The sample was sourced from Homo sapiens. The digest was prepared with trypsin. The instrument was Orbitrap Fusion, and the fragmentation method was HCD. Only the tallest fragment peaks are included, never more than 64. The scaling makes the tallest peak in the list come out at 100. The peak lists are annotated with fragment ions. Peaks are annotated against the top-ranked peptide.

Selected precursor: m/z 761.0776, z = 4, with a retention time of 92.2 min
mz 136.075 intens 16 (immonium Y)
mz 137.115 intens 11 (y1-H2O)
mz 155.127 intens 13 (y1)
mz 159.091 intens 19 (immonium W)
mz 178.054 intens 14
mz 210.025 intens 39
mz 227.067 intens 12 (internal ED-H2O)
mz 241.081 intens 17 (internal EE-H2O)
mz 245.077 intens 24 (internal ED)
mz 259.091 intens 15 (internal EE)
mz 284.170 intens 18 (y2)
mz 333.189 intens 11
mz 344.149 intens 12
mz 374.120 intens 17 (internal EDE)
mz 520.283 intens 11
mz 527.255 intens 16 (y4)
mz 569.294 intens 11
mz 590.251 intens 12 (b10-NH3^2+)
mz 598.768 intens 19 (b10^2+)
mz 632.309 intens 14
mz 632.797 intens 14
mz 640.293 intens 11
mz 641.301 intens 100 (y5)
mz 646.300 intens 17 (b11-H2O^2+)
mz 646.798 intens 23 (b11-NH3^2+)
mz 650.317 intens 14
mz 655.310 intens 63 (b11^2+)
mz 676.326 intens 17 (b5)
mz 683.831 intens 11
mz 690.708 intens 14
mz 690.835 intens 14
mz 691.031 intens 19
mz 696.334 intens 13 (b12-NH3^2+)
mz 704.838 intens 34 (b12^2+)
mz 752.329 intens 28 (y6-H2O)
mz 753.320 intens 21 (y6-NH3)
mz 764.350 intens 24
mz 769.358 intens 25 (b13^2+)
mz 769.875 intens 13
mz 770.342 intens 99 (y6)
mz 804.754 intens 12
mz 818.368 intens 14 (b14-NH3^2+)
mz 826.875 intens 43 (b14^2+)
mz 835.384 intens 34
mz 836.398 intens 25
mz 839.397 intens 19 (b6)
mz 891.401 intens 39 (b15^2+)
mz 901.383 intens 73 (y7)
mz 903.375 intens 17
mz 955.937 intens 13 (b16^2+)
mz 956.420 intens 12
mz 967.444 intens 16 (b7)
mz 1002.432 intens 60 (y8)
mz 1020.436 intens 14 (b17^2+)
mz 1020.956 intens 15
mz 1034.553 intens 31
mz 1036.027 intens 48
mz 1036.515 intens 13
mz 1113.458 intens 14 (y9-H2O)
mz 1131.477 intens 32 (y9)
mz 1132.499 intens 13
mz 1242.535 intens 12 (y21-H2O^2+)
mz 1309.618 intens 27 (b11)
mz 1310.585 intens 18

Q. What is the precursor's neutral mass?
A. The expression (m/z − 1.00728) × 4 evaluates to 3040.281 Da.

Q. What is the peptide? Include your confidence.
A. WTHDK(+8.01)YQGDGIVEDEEETMENNEEK(+8.01)
Reliability: 99%

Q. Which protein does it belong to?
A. Bcl-2-associated transcription factor 1 (BCLAF1, Q9NYF8), residues 887 to 911.

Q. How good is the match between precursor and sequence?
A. Theory gives m/z 761.0786; the error is then -1.3 ppm.